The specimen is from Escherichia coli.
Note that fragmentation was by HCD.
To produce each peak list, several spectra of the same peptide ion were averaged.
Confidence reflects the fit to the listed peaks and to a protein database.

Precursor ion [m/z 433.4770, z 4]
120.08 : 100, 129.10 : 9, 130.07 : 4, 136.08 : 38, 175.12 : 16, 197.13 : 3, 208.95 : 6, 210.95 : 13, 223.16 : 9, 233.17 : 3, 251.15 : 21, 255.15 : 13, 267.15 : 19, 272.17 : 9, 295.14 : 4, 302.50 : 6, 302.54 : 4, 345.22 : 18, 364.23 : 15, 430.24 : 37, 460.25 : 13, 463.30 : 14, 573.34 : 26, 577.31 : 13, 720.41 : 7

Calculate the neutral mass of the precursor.
From (m/z − 1.00728) × 4 we get 1729.879 Da.

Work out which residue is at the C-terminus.
R (arginine).

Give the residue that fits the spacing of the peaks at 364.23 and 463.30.
The observed gap, 99.07, agrees with the residue mass of valine (V), 99.07.

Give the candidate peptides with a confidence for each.
HLIVYDEGNLFSAPR - very strong

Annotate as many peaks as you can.
y1 175.12
y2 272.17
y4 430.24
y5 577.31
b2 251.15
b3 364.23
b4 463.30
y2-NH3 255.15
a2 223.16
imm. F 120.08
imm. Y 136.08

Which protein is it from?
3-mercaptopyruvate sulfurtransferase (sseA, P31142), residues 89 to 103.